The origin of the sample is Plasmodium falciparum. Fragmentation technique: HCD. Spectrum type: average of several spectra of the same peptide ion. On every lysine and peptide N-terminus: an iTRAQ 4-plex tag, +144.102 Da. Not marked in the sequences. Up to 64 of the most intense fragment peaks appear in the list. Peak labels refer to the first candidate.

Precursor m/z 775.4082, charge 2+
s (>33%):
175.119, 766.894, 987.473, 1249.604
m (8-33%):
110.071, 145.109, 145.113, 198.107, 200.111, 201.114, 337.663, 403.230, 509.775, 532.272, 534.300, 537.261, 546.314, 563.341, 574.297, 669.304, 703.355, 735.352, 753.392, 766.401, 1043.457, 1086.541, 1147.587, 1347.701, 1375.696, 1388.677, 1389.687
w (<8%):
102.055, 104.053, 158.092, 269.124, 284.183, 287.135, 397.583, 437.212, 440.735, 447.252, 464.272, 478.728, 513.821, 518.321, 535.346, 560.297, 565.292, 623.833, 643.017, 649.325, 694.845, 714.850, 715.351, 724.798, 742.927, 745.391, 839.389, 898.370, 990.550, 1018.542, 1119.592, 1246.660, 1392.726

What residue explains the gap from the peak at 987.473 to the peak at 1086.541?
The spacing of 99.068 matches valine (V), whose residue mass is 99.068.

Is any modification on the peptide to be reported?
No, none to report.

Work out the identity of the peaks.
175.119 [y(1)], 403.230 [y(3)], 532.272 [y(4)], 987.473 [y(8)], 1086.541 [y(9)], 1249.604 [y(10)], 464.272 [b(2)], 563.341 [b(3)], 1018.542 [b(7)], 509.775 [b(7)(2+)], 1147.587 [b(8)], 574.297 [b(8)(2+)], 1246.660 [b(9)], 623.833 [b(9)(2+)], 1375.696 [b(10)], 158.092 [y(1)-NH3], 287.135 [y(2)-NH3], 447.252 [b(2)-NH3], 546.314 [b(3)-NH3], 565.292 [b(8)-H2O(2+)], 535.346 [a(3)], 990.550 [a(7)], 1119.592 [a(8)], 1347.701 [a(10)], 766.401 [prec-H2O(2+)], 766.894 [prec-NH3(2+)], 102.055 [Imm-E], 145.109 [whole tag]

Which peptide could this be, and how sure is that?
RYVPTQEEVER [99%]

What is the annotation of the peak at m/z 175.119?
The ion y(1) accounts for m/z 175.119: the last residue (R), charge 1+.

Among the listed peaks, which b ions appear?
b2, b3, b7, b8, b9 and b10.